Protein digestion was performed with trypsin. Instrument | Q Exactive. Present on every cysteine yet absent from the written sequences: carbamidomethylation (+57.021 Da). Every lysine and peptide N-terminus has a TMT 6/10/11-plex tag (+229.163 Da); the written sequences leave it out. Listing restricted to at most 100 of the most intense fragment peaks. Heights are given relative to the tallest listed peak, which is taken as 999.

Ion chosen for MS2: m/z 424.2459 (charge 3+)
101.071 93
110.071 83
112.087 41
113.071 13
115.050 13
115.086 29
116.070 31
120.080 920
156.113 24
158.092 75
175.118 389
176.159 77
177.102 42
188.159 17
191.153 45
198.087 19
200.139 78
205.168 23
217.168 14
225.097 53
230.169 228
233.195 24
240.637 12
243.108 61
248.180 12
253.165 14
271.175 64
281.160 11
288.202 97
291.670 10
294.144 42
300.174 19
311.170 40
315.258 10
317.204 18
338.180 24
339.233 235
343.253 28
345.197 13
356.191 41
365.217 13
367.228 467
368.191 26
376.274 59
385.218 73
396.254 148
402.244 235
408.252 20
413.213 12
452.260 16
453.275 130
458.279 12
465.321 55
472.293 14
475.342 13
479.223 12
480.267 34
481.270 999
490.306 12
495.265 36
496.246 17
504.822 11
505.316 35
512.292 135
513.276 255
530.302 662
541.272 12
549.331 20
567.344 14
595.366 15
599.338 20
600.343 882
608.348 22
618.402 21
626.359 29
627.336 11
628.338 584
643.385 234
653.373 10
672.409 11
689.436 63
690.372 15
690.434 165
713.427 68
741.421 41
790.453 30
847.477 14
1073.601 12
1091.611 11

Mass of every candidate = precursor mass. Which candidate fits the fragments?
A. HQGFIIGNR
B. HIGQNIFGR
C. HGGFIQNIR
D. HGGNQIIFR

Pick C, HGGFIQNIR.

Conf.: 99%
Matched peaks: 175.12 (y1); 288.20 (y2); 402.24 (y3); 530.30 (y4); 643.39 (y5); 790.45 (y6); 847.48 (y7); 367.23 (b1); 481.27 (b3); 628.34 (b4); 741.42 (b5); 158.09 (y1-17); 271.18 (y2-17); 385.22 (y3-17); 512.29 (y4-18); 513.28 (y4-17); 626.36 (y5-17); 339.23 (a1); 396.25 (a2); 453.28 (a3); 600.34 (a4); 713.43 (a5); 115.05 (internal GG); 243.11 (internal QN); 356.19 (internal IQN); 101.07 (imm Q); 110.07 (imm H); 112.09 (imm R-17); 120.08 (imm F); 230.17 (tag ion)